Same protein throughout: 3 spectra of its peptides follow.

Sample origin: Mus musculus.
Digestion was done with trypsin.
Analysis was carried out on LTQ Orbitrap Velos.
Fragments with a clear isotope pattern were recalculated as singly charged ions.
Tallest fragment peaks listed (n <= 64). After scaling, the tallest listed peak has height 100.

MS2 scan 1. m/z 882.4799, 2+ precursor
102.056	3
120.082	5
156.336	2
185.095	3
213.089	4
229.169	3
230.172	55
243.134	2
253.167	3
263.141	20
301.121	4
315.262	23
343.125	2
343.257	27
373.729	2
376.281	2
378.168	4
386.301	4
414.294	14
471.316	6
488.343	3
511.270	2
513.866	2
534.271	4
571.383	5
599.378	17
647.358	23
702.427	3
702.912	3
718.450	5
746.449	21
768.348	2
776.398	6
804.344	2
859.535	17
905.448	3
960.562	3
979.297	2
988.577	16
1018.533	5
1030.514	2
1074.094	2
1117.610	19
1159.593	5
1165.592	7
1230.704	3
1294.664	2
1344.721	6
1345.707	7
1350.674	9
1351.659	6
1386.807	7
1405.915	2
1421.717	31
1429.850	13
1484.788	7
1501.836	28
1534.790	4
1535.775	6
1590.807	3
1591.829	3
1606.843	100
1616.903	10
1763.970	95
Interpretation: [TMT6plex]-LAGQFLEELRN[Deamidated]PF (secure, 99%)
Fragment assignments:
102.06	imm E
120.08	imm F
185.10	internal N[Deamidated]P-CO
213.09	internal N[Deamidated]P
230.17	cleaved tag
243.13	internal LE
263.14	y2+
315.26	a1+
343.26	b1+
378.17	y3+
386.30	a2+
414.29	b2+
471.32	b3+
534.27	y4+
571.38	a4+
599.38	b4+
647.36	y5+
718.45	a5+
746.45	b5+
776.40	y6+
859.54	b6+
905.45	y7+
988.58	b7+
1018.53	y8+
1117.61	b8+
1165.59	y9+
1230.70	b9+
1350.67	y11+
1386.81	b10+
1421.72	y12+
1501.84	b11+
1763.97	p+

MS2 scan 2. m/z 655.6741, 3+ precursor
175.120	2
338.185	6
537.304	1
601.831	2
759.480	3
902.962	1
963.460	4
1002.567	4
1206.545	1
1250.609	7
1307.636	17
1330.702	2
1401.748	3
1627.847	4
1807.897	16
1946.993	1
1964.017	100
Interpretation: [TMT6plex]-GK[TMT6plex]DQDAEQAPEYR (secure, 99%)
Fragment assignments:
175.12	y1+
338.19	y2+
537.30	b6++
601.83	b7++
759.48	b3+
963.46	y8+
1002.57	b5+
1206.55	y10+
1330.70	b8+
1401.75	b9+
1627.85	b11+

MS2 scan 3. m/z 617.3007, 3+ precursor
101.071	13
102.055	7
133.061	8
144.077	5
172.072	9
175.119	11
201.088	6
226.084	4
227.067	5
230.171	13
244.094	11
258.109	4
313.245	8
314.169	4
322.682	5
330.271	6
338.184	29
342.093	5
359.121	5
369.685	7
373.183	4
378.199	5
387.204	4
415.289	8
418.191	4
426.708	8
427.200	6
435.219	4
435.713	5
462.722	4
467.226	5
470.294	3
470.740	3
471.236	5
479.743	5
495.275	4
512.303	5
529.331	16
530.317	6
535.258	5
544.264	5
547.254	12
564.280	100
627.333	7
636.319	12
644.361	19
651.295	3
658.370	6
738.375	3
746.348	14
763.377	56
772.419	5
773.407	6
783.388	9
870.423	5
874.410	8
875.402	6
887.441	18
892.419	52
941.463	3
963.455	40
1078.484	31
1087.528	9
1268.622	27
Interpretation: NGK[TMT6plex]DQDAEQAPEYR (secure, 99%)
Fragment assignments:
101.07	imm Q
102.06	imm E
144.08	a2+
172.07	b2+
175.12	y1+
201.09	internal AE
230.17	cleaved tag
244.09	internal DQ
258.11	internal EQ
314.17	b4-NH3++
322.68	b4++
338.18	y2+
359.12	internal DQD
373.18	y6-H2O++
378.20	b5-NH3++
415.29	internal GK[TMT6plex]
435.22	b6-H2O++
435.71	b6-NH3++
467.23	y3+
470.74	b7-H2O++
471.24	b7-NH3++
479.74	b7++
512.30	b3-NH3+
529.33	b3+
530.32	internal GK[TMT6plex]D
535.26	b8-H2O++
544.26	b8++
547.25	y4-NH3+
564.28	y4+
627.33	b4-NH3+
644.36	b4+
658.37	internal GK[TMT6plex]DQ
746.35	y6-NH3+
763.38	y6+
772.42	b5+
870.42	b6-NH3+
874.41	y7-H2O+
875.40	y7-NH3+
887.44	b6+
892.42	y7+
941.46	b7-NH3+
963.46	y8+
1078.48	y9+
1087.53	b8+
1268.62	b10-H2O+

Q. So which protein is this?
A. Myelin-oligodendrocyte glycoprotein (Mog, Q61885).

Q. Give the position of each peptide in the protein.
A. NGKDQDAEQAPEYR (81-94), GKDQDAEQAPEYR (82-94), LAGQFLEELRNPF (234-246).

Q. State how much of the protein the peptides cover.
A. 11% of the protein: 27 of 246 residues.